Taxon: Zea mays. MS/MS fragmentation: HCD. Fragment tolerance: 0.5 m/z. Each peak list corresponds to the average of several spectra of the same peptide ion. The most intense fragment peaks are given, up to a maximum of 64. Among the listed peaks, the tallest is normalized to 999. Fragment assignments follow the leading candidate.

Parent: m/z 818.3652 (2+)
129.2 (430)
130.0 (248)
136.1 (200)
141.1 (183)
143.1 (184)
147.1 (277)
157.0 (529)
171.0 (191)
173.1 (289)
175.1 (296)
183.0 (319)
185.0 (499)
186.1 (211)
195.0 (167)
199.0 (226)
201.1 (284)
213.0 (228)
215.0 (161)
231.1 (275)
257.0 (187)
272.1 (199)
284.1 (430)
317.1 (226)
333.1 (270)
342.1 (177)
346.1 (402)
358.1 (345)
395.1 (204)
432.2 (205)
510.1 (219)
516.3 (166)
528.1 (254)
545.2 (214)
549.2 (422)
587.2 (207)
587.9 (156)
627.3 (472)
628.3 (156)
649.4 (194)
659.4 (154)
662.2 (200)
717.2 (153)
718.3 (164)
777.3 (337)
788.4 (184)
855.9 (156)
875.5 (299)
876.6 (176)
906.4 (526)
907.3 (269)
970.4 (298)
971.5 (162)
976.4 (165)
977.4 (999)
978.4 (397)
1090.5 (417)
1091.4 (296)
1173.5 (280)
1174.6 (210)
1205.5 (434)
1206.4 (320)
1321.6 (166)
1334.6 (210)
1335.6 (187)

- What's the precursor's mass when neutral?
  It is 1634.716 Da, since (m/z − 1.00728) × 2 gives that value.

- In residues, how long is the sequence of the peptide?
  It contains 15 residues.

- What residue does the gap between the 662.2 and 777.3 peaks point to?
  The residue mass of aspartate (D) is 115.0, which matches the gap of 115.1.

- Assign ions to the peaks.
  y(1) +K (147.1), y(3) +GE (333.1), y(5) +SE (549.2), y(6) +L (662.2), y(7) +D (777.3), y(8) +E (906.4), y(9) +A (977.4), y(10) +L (1090.5), y(11) +D (1205.5), y(12) +E (1334.6), y(13)²⁺ +T (718.3), b(2) +EA (201.1), b(6) (659.4), b(2)-H2O (183.0), b(3)-H2O (284.1), b(5)-H2O (528.1), a(2) (173.1), y(8) iso1 (907.3), y(9) iso1 (978.4), y(10) iso1 (1091.4), y(11) iso1 (1206.4), y(12) iso1 (1335.6)

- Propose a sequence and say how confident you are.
  EATEDLAEDLSEGEK (99%)

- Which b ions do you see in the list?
  b2 and b6.

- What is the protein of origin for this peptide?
  Sucrose-phosphate synthase (SPS, P31927), residues 126 to 140.

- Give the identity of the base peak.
  The peak at m/z 977.4 comes from y(9), that is, the last 9 residues (AEDLSEGEK), charge 1+.